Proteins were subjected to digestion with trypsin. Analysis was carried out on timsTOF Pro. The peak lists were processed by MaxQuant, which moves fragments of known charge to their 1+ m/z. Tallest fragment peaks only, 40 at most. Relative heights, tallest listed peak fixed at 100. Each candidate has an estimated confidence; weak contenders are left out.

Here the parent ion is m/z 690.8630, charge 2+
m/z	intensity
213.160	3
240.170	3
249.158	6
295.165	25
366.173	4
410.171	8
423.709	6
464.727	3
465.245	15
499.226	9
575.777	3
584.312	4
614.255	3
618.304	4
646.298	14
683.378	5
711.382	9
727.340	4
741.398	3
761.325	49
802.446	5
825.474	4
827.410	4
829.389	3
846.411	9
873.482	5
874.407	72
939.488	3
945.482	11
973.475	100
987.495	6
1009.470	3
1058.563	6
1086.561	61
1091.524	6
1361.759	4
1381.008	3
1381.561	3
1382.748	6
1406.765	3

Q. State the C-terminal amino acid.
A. It is leucine or isoleucine (L/I).

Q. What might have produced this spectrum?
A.
1) FDFVHDLVLYL, high

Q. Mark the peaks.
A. LV internal (213.160), y2 (295.165), b3 (410.171), VHDL internal (465.245), DFVH internal (499.226), a5 (618.304), b5 (646.298), b6 (761.325), a7 (846.411), b7 (874.407), a8 (945.482), b8 (973.475), a9 (1058.563), b9 (1086.561)

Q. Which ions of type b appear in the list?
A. b3, b5, b6, b7, b8 and b9.

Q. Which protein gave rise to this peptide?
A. Clathrin heavy chain 1 (Cltc, Q68FD5), residues 781 to 791; it is shared, with other genes numbering 1.